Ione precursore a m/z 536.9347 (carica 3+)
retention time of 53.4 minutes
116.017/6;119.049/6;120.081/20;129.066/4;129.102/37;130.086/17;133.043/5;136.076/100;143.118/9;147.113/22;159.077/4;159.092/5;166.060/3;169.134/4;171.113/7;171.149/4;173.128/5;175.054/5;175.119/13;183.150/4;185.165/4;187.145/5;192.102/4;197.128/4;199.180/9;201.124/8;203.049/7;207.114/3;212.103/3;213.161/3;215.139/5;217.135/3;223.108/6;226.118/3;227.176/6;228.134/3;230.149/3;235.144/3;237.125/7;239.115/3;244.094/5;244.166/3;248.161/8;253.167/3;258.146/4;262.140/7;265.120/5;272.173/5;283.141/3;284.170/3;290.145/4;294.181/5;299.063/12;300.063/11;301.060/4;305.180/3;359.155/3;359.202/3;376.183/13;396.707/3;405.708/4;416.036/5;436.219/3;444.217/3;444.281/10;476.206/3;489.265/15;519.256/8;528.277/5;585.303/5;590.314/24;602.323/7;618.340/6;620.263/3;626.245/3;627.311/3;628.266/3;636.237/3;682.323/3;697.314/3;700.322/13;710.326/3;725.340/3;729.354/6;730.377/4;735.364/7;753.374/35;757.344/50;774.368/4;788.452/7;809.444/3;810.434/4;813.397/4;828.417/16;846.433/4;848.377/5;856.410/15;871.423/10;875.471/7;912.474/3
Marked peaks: 147.113 = y1 +K | 262.140 = y2 +D | 376.183 = y3 +N | 489.265 = y4 +L | 590.314 = y5 +T | 753.374 = y6 +Y | 528.277 = b4 | 585.303 = b5 +G | 700.322 = b6 +D | 757.344 = b7 +G | 856.410 = b8 +V | 129.102 = y1-H2O | 130.086 = y1-NH3 | 359.155 = y3-NH3 | 735.364 = y6-H2O | 253.167 = b2-NH3 | 682.323 = b6-H2O | 729.354 = a7 | 828.417 = a8 | 187.145 = int TL-CO | 197.128 = int TL-H2O | 215.139 = int TL | 228.134 = int LN | 237.125 = int YT-CO | 265.120 = int YT | 136.076 = immonium Y
Peptide call: LRT(+27.99)EGDGVYTLNDK
Certainty: fair, 65%
Other contenders: (+27.99)-LRTEGDGVYTLNDK [speculative, 20%]
Measured neutral mass: 1607.782 Da

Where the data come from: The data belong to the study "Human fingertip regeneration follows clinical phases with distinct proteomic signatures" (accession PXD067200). The sample under study is from Homo sapiens. The sample: material: wound fluid; clinical group: fingertip amputation wound; treatment: silicone finger cap. The sample was digested using trypsin. Instrument used: Q Exactive HF.